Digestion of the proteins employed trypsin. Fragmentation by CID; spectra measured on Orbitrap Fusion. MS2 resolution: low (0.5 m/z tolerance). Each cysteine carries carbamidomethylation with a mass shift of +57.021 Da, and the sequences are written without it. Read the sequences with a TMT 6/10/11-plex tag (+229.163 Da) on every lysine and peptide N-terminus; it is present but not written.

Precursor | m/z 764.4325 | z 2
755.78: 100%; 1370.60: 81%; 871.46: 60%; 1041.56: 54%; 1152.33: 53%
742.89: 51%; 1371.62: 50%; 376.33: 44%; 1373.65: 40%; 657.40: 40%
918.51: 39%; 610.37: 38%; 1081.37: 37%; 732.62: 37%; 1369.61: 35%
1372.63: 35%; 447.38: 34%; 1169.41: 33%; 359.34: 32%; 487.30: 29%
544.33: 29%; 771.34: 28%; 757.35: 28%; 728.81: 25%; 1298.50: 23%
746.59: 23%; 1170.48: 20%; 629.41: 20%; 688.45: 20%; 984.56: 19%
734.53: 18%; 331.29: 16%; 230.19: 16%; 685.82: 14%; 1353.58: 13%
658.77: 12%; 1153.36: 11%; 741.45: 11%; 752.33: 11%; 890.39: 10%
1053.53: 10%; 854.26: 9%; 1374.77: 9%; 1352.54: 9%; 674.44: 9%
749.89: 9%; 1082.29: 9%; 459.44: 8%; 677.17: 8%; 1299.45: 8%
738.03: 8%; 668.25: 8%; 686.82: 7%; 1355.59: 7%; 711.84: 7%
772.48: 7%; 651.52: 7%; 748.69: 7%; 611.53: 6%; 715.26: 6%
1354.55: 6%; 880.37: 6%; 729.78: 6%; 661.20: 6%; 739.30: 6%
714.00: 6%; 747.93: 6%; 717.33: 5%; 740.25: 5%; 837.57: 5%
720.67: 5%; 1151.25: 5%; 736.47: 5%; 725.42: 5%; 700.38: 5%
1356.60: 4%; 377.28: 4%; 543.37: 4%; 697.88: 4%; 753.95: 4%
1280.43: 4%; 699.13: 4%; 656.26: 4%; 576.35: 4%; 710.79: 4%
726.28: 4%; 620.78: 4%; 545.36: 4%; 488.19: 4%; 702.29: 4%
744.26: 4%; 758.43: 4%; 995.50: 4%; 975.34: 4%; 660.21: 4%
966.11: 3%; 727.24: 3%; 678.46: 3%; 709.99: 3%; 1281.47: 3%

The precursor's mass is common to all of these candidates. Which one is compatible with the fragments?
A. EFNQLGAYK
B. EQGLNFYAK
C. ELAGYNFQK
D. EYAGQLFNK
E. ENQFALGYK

Option: B; peptide: EQGLNFYAK.

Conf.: 99%
Annotated peaks: a1 (331.29); b1 (359.34); y1 (376.33); y1 iso1 (377.28); y2 (447.38); a2 (459.44); b2 (487.30); b2 iso1 (488.19); b3 (544.33); b3 iso1 (545.36); y3 (610.37); y3 iso1 (611.53); a4 (629.41); b4 (657.40); p-H2O²⁺ (755.78); y4 (757.35); y4 iso1 (758.43); b5 (771.34); b5 iso1 (772.48); y5 (871.46); b6 (918.51); y6 (984.56); y7 (1041.56); a7 (1053.53); b7 (1081.37); b7 iso1 (1082.29); y8 (1169.41); y8 iso1 (1170.48)